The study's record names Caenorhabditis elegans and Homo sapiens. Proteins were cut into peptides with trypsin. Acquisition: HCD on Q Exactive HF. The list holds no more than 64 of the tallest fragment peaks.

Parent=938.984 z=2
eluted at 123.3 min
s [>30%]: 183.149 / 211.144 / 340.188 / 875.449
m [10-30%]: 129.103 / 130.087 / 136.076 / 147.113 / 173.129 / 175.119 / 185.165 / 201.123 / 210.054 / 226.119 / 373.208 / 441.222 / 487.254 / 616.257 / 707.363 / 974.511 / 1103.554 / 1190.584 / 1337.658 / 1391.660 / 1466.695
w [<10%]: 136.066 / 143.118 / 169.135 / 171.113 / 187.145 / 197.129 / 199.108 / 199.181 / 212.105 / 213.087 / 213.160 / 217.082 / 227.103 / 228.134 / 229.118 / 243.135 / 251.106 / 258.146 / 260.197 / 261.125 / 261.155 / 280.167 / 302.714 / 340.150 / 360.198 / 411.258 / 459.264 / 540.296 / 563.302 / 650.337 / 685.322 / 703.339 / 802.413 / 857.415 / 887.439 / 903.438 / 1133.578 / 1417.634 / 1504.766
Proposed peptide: VTPLEFSEVPAGSTSDIK
Probability: 99%
Runners-up: none found
Mods: none | Chemical formula: C83H133N19O30 | Theoretical neutral mass: 1875.9466 Da | Matched intensity: 49% | Backbone bonds with an ion: 12 of 17 | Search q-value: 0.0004 | Protein's organism: Caenorhabditis elegans | Measured neutral mass: 1875.953 Da | Residues whose order the peaks leave open: V1-T2, P3-L4, P10-A11, T14-D16
Assignments: 147.113 (y1) | 260.197 (y2) | 563.302 (y5) | 650.337 (y6) | 707.363 (y7) | 875.449 (y9) | 974.511 (y10) | 1103.554 (y11) | 1190.584 (y12) | 1337.658 (y13) | 1466.695 (y14) | 201.123 (b2) | 411.258 (b4) | 540.296 (b5) | 903.438 (b8) | 129.103 (y1-H2O) | 130.087 (y1-NH3) | 280.167 (b3-H2O) | 173.129 (a2) | 226.119 (int PAG) | 340.188 (int PLE) | 487.254 (int PLEF)